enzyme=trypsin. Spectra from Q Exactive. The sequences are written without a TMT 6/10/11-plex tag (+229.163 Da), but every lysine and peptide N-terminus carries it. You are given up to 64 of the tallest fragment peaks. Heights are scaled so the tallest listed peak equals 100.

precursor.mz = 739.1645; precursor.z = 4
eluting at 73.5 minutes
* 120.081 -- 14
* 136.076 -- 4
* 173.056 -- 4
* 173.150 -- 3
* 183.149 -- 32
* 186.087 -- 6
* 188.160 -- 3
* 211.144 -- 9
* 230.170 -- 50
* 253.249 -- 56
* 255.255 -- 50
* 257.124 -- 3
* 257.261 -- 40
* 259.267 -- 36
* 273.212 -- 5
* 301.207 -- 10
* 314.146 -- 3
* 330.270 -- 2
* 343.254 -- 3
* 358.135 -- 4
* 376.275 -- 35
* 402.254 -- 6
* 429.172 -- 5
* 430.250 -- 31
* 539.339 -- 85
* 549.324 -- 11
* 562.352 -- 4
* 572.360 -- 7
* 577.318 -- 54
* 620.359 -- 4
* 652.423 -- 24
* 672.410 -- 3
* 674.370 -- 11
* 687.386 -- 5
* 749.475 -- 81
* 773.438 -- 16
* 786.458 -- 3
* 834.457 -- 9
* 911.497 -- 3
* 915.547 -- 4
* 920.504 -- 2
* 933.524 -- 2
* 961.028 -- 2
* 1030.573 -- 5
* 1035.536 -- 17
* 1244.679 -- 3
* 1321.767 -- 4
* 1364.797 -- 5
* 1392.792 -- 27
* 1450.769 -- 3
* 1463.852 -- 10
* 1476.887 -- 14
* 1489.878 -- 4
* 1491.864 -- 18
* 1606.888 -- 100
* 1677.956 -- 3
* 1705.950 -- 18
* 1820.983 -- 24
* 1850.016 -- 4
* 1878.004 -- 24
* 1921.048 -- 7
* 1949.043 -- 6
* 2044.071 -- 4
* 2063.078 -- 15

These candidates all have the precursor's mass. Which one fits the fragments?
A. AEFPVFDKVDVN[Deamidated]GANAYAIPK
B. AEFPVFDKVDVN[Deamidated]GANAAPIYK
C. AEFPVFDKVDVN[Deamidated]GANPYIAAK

B
Matching the b and y ions to the spectrum gives 16 for A, 19 for B and 16 for C.

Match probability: 0.95
Fragment assignments: 1606.89 b10; 539.34 y2; 749.48 y4; 577.32 b3; 230.17 intact tag; 376.28 y1; 183.15 internal PI-CO; 430.25 b2; 1392.79 b8; 1878.00 b13; 1820.98 b12; 652.42 y3; 1491.86 b9; 1705.95 b11; 1035.54 b7; 773.44 b5; 2063.08 b15; 120.08 imm F; 549.32 a3; 674.37 b4; 301.21 b1; 211.14 internal PI; 572.36 internal DKV; 1921.05 a14; 1949.04 b14; 402.25 a2; 186.09 internal AN; 687.39 internal DKVD; 273.21 a1; 1364.80 a8; 358.14 internal N[Deamidated]GAN; 620.36 internal FDK; 1850.02 a13; 136.08 imm Y; 173.06 internal N[Deamidated]G; 915.55 internal PVFDKV; 1677.96 a11; 314.15 internal GANA; 257.12 internal ANA; 920.50 b6